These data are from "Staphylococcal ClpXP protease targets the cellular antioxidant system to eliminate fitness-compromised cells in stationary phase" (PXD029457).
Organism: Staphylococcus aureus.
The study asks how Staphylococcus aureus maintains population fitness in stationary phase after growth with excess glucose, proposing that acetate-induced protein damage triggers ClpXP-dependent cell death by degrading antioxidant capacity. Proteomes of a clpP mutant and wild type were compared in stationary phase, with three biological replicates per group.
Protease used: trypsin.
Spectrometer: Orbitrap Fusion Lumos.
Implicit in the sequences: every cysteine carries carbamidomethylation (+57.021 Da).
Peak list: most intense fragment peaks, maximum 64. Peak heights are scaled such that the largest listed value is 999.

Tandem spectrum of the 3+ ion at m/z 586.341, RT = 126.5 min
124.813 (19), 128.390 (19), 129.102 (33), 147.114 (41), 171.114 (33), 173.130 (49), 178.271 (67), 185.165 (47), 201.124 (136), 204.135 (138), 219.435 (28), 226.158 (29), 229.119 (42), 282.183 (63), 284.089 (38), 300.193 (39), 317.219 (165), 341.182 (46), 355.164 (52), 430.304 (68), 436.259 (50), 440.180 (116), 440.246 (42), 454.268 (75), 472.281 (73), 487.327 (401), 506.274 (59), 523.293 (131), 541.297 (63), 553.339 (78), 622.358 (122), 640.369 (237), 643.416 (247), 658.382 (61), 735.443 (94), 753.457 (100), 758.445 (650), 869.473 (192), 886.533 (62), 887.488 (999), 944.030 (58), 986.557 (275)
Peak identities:
y1 147.114
y2 204.135
y3 317.219
y4 430.304
y5 487.327
y7 643.416
y8 758.445
y9 887.488
y10 986.557
b2 171.114
b5 472.281
b7 658.382
y1-H2O 129.102
y3-NH3 300.193
y9-H2O 869.473
b4-H2O 341.182
b5-H2O 454.268
b6-H2O 553.339
b7-H2O 640.369
b8-H2O 753.457
int. SI-CO 173.130
int. SI 201.124
int. VE 229.119
Suggested sequence: LGTSIVSIVEN[+0.9840]GVGLLGK [high]
Molecular formula: C78H137N19O26
Theoretical neutral mass: 1755.9982 Da
Share of listed intensity explained: 78%
Protein match: Antibacterial protein (phenol soluble) (psm beta1, H9BRQ3)
Residues: 23-40
Species: Staphylococcus aureus